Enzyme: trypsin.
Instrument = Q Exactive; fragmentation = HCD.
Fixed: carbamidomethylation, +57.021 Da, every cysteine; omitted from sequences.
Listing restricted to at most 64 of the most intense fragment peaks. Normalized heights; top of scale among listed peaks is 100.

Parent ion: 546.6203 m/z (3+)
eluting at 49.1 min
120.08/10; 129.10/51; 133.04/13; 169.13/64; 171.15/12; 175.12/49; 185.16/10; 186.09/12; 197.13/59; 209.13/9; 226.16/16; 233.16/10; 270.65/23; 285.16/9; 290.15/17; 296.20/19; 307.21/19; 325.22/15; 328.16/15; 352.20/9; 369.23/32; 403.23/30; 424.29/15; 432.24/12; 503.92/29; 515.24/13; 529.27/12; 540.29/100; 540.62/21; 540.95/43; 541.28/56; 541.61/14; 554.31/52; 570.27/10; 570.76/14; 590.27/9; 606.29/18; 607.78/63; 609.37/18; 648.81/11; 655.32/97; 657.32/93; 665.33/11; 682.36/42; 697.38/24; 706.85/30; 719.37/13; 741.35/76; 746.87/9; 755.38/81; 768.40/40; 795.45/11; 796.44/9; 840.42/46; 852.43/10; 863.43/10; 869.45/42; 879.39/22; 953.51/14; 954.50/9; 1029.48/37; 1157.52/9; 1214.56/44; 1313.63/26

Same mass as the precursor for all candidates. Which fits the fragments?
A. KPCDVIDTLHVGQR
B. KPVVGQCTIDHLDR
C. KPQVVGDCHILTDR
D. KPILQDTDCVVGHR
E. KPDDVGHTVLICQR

Pick B, KPVVGQCTIDHLDR. b and y ions matched to peaks: 4 for A, 21 for B, 8 for C, 5 for D and 4 for E.

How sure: 0.99
Assigned peaks: y1+ = 175.12 | y2+ = 290.15 | y3+ = 403.23 | y4+ = 540.29 | y4++ = 270.65 | y5+ = 655.32 | y5++ = 328.16 | y6+ = 768.40 | y7+ = 869.45 | y8+ = 1029.48 | y8++ = 515.24 | y10+ = 1214.56 | y10++ = 607.78 | y11+ = 1313.63 | y11++ = 657.32 | y12++ = 706.85 | y13++ = 755.38 | y13+++ = 503.92 | b2+ = 226.16 | b3+ = 325.22 | b4+ = 424.29 | b6+ = 609.37 | y9-H2O++ = 570.27 | y9-NH3++ = 570.76 | y11-NH3++ = 648.81 | y13-NH3++ = 746.87 | b2-NH3+ = 209.13 | b3-H2O+ = 307.21 | parent-H2O+++ = 540.62 | parent-NH3+++ = 540.95 | internal PV-CO = 169.13 | internal GQ = 186.09 | internal PV = 197.13 | internal VGQ = 285.16 | internal PVV = 296.20 | Imm-C(cam) = 133.04 | parent-NH3+++ 13C = 541.28